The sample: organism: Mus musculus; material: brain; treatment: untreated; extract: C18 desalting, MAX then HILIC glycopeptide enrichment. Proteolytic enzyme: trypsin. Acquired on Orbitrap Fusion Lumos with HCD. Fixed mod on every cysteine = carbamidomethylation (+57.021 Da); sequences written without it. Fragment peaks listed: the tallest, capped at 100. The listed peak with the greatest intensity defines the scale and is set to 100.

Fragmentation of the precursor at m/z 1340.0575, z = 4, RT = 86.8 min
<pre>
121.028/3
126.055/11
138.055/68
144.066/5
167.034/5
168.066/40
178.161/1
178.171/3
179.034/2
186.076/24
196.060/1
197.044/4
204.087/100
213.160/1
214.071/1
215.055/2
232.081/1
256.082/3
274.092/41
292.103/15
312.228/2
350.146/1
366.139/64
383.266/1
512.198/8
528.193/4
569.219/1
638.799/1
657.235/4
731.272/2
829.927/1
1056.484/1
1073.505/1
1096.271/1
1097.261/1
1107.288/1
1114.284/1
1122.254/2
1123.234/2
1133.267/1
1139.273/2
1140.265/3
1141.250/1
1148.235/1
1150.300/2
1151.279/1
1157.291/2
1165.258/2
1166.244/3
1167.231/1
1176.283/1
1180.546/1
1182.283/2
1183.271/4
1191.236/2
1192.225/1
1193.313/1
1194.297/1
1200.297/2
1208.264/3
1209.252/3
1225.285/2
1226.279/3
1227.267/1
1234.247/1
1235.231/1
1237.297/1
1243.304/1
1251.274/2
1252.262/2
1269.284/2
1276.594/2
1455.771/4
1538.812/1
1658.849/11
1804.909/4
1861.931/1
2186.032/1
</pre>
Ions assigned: 204.09 [HexNAc oxonium], 138.06 [HexNAc fragment oxonium], 366.14 [HexHexNAc oxonium], 274.09 [NeuAc-H2O oxonium], 168.07 [HexNAc-2H2O oxonium], 186.08 [HexNAc-H2O oxonium], 292.10 [NeuAc oxonium], 1658.85 [Y1], 512.20 [HexHexNAcFuc oxonium], 144.07 [HexNAc fragment oxonium], 1455.77 [Y0], 657.24 [HexHexNAcNeuAc oxonium], 1804.91 [Y1+Fuc], 528.19 [Hex2HexNAc oxonium], 312.23 [b3], 1861.93 [Y2], 213.16 [b2], 1056.48 [y10-NH3], 2186.03 [Y4], 383.27 [b4], 1073.51 [y10], 829.93 [Y1++]
Proposed peptides:
1. VLVAPPSEEANTTK plus an N-glycan near 3900 Da; its composition is open, taking the precursor as the M+1 isotope peak | 0.90